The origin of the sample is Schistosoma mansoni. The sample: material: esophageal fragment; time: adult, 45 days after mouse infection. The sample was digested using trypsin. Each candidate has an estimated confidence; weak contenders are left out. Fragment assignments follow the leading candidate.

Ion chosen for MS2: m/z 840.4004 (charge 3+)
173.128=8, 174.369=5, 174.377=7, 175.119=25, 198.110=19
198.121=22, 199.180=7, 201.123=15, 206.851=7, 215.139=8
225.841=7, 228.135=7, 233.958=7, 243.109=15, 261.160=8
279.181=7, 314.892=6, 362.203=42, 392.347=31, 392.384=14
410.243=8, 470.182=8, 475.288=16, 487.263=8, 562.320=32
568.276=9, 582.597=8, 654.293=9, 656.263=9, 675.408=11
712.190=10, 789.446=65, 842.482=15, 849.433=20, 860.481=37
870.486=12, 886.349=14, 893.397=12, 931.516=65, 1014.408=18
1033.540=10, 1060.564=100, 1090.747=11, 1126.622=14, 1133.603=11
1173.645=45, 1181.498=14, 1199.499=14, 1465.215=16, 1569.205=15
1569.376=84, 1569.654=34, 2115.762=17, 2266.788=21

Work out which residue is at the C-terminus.
Lysine, symbol K.

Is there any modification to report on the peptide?
Yes, the peptide carries oxidation on M1.

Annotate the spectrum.
362.203 y3 +SQK | 475.288 y4 +L | 562.320 y5 +S | 675.408 y6 +L | 789.446 y7 +N | 860.481 y8 +A | 931.516 y9 +A | 1060.564 y10 +E | 1173.645 y11 +L | 470.182 b4 | 656.263 b5 +W | 886.349 b7 +TE | 1014.408 b9 +AG | 1199.499 b11 +NA | 842.482 y8-H2O | 893.397 b8-CH4SO | 1181.498 b11-H2O | 173.128 internal LS-CO | 201.123 internal LS | 228.135 internal NL | 243.109 internal AGN | 261.160 internal FL

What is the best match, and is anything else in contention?
- M[Oxidation]AHNWTEAGNAFLEAANLSLSQK [90%]

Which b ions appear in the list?
b4, b5, b7, b9 and b11.

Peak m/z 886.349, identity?
The peak at m/z 886.349 is b7: the first 7 residues (MAHNWTE), charge 1+.

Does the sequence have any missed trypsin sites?
It has none.